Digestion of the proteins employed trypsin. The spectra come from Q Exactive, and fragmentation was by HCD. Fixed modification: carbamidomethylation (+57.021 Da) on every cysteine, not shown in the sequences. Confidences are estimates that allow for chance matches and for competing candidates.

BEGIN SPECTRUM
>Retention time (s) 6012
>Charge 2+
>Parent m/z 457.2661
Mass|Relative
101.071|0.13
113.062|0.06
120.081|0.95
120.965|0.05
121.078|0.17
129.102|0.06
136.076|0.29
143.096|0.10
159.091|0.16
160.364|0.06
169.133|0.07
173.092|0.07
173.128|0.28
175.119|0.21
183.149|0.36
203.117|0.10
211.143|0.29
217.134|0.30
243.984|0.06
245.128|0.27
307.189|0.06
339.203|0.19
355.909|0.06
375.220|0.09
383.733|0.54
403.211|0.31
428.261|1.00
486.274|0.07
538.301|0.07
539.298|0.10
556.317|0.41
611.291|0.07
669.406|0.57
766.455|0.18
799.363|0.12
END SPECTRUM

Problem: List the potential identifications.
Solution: FPLQPVGR
Confidence: 99%

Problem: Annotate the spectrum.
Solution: 101.071 immonium Q | 120.081 immonium F | 175.119 y1 | 183.149 internal-PL-CO | 211.143 internal-PL | 217.134 a2 | 245.128 b2 | 339.203 internal-PLQ | 375.220 y7-NH3^2 | 383.733 y7^2 | 428.261 y4 | 486.274 b4 | 539.298 y5-NH3 | 556.317 y5 | 669.406 y6 | 766.455 y7

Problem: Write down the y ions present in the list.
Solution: y1, y4, y5, y6 and y7.

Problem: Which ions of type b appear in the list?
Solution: b2 and b4.

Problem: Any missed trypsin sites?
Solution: No missed cleavages.

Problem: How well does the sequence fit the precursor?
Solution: The calculated m/z comes out at 457.2663, for an error of -0.5 ppm.